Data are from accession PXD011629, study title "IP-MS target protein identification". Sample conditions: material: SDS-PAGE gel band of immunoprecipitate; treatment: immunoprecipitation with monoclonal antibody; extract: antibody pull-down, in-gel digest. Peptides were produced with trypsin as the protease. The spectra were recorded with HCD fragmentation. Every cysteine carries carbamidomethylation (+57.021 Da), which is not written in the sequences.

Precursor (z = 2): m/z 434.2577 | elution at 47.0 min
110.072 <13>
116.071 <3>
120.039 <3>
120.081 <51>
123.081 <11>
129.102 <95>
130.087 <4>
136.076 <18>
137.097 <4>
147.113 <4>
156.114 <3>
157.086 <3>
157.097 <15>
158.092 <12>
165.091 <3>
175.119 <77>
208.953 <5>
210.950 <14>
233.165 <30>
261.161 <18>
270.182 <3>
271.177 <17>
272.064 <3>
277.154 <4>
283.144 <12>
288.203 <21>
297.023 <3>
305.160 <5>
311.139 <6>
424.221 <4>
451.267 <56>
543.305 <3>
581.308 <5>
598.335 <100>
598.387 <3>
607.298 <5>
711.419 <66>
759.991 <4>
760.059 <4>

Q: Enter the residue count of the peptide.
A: Peptide length = 7 residues.

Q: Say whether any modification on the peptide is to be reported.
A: Nope.

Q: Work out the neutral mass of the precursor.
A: 866.501 Da, calculated as (m/z − 1.00728) × 2.

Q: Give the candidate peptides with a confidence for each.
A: GVIFYLR
Chance of being right: 99%

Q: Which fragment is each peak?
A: {"120.08": "Imm-F", "129.10": "a(2)", "136.08": "Imm-Y", "157.10": "b(2)", "158.09": "y(1)-NH3", "175.12": "y(1)", "233.17": "IF-CO internal", "261.16": "IF internal", "270.18": "b(3)", "271.18": "y(2)-NH3", "277.15": "YL internal", "283.14": "FY-CO internal", "288.20": "y(2)", "311.14": "FY internal", "424.22": "IFY internal", "451.27": "y(3)", "581.31": "y(4)-NH3", "598.34": "y(4)", "711.42": "y(5)"}

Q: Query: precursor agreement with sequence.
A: Theory gives m/z 434.2580; the error is then -0.7 ppm.